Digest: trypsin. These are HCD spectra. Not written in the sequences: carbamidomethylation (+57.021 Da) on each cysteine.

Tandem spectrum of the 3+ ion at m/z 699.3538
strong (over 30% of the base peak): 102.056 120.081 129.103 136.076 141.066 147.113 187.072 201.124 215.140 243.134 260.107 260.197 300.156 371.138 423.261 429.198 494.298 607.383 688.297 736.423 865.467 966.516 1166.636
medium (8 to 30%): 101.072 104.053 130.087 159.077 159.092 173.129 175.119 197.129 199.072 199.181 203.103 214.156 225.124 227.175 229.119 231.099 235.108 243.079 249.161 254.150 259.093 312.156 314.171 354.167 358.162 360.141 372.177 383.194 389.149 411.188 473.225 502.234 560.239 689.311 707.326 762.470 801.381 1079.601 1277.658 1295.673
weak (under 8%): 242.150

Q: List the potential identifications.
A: ADLEMQIESLTEELAYLK (confidence 99%)

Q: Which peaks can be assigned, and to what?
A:
m/z 147.113: y1+
m/z 260.197: y2+
m/z 423.261: y3+
m/z 494.298: y4+
m/z 607.383: y5+
m/z 736.423: y6+
m/z 865.467: y7+
m/z 966.516: y8+
m/z 1079.601: y9+
m/z 1166.636: y10+
m/z 1295.673: y11+
m/z 187.072: b2+
m/z 300.156: b3+
m/z 429.198: b4+
m/z 560.239: b5+
m/z 688.297: b6+
m/z 801.381: b7+
m/z 129.103: y1-H2O+
m/z 130.087: y1-NH3+
m/z 1277.658: y11-H2O+
m/z 411.188: b4-H2O+
m/z 159.077: a2+
m/z 173.129: internal SL-CO
m/z 197.129: internal LT-H2O
m/z 201.124: internal SL
m/z 203.103: internal TE-CO
m/z 214.156: internal QI-CO
m/z 215.140: internal LT
m/z 225.124: internal LE-H2O
m/z 229.119: internal DL
m/z 231.099: internal TE
m/z 235.108: internal AY
m/z 242.150: internal QI
m/z 243.134: internal LE
m/z 259.093: internal EE
m/z 260.107: internal MQ
m/z 314.171: internal ELA
m/z 354.167: internal EEL-H2O
m/z 358.162: internal DLE
m/z 360.141: internal TEE
m/z 371.138: internal EMQ-H2O
m/z 372.177: internal EEL
m/z 389.149: internal EMQ
m/z 473.225: internal LTEE
m/z 502.234: internal LEMQ
m/z 101.072: immonium Q
m/z 102.056: immonium E
m/z 104.053: immonium M
m/z 136.076: immonium Y

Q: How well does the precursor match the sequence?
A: Compared with the calculated m/z (699.3538), the error amounts to 0.0 ppm.

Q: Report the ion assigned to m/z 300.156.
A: Identity of m/z 300.156: b3+ - the first 3 residues (ADL), charge 1+.

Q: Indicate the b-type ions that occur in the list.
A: b2, b3, b4, b5, b6 and b7.